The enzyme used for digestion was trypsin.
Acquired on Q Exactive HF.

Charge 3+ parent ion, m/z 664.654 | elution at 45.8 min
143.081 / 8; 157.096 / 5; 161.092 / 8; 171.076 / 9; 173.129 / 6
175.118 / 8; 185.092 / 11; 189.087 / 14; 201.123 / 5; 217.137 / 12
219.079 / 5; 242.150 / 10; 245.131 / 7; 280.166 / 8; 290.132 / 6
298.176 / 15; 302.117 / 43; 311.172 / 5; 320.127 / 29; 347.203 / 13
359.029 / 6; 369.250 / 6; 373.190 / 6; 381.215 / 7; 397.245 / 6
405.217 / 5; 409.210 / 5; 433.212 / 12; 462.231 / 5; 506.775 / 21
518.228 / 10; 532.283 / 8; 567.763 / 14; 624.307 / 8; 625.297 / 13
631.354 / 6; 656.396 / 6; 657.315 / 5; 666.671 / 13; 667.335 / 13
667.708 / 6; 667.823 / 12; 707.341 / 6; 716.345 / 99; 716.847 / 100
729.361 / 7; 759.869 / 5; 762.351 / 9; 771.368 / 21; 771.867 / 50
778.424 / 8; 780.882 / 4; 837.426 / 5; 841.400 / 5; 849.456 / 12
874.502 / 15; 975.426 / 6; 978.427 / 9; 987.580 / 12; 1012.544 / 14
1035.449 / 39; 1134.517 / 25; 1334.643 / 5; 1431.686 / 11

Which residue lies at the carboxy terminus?
The residue is arginine (R).

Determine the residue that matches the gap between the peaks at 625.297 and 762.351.
That is a gap of 137.054, so it matches histidine (H) (residue mass 137.059).

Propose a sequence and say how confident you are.
- STMLQPSIVGSEHYDTAR, 0.99

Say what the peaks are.
157.096 [internal-VG], 161.092 [a2], 171.076 [b2-H2O], 173.129 [internal-SI-CO], 175.118 [y1], 185.092 [internal-PS], 189.087 [b2], 201.123 [internal-SI], 217.137 [internal-ML-CO], 242.150 [internal-LQ], 245.131 [internal-ML], 280.166 [internal-PSI-H2O], 298.176 [internal-PSI], 302.117 [b3-H2O], 320.127 [b3], 347.203 [y3], 373.190 [internal-MLQ], 397.245 [internal-PSIV], 405.217 [a4], 433.212 [b4], 462.231 [y4], 518.228 [y9++], 567.763 [y10++], 624.307 [y11++], 625.297 [y5], 667.823 [y12++], 707.341 [y13-H2O++], 716.345 [y13++], 716.847 [y13++ isotope], 762.351 [y6], 771.368 [y14-H2O++], 771.867 [y14-NH3++], 978.427 [y8], 1035.449 [y9], 1134.517 [y10], 1334.643 [y12], 1431.686 [y13]

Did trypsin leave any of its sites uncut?
No site was missed.